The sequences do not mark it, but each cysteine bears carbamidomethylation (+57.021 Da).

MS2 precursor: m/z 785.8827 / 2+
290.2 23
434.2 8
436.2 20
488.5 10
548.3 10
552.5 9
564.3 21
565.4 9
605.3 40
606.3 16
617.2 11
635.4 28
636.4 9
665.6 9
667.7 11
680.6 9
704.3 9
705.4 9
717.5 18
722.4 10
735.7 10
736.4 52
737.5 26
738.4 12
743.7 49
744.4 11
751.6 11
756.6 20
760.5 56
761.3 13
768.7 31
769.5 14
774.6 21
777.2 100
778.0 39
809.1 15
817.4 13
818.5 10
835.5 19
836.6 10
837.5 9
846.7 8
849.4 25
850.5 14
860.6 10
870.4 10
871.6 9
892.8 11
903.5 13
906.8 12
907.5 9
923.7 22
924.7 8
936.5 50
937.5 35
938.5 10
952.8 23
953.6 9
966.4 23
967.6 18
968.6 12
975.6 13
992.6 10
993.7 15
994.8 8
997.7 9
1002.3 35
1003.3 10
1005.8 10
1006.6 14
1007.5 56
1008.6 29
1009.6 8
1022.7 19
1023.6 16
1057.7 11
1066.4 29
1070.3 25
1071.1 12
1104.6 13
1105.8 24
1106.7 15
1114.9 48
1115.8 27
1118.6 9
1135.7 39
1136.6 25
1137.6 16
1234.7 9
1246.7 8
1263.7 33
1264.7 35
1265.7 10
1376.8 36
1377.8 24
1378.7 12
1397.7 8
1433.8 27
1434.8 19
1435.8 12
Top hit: HGLQQASIMGNMQR
How sure: 99%
Not ruled out: none
PTMs: none
Molecular formula: C63H107N23O20S2
Calculated monoisotopic mass: 1569.7504 Da
Mass error: +0.3 ppm
Share of listed intensity explained: 44%
Backbone bonds with an ion: 11 of 13
From protein: tRNA:m(4)X modification enzyme TRM13 (CHLRE_16g654992v5, A0A2K3CT40)
Residues: 289-302
Taxon: Chlamydomonas reinhardtii
Measured neutral mass: 1569.751 Da
Stretches of unproven order: M12-R14
Annotated peaks: b(3)-H2O 290.2; y(3) 434.2; b(4) 436.2; y(4) 548.3; b(5) 564.3; b(5) iso1 565.4; y(5) 605.3; y(5) iso1 606.3; b(6) 635.4; b(6) iso1 636.4; b(7)-NH3 705.4; y(13)++ 717.5; b(7) 722.4; y(6) 736.4; y(6) iso1 737.5; p-H2O++ 777.2; b(8) 835.5; b(8) iso1 836.6; y(7) 849.4; y(7) iso1 850.5; y(8) 936.5; y(8) iso1 937.5; y(9) 1007.5; y(9) iso1 1008.6; y(10)-NH3 1118.6; y(10) 1135.7; y(10) iso1 1136.6; y(11) 1263.7; y(12) 1376.8; y(12) iso1 1377.8; y(13) 1433.8; y(13) iso1 1434.8

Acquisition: Taxon: Chlamydomonas reinhardtii. The sample: run type: fraction series; strain: UTEX 2337 (cell wall-less); material: whole cells; extract: nuclear extract (CelLytic PN kit); method: size exclusion fractionation (BioSep-SEC-s4000), Orbitrap Fusion; fraction: 27. For digestion, trypsin was used. Low-resolution MS/MS; allow 0.5 m/z on fragment masses.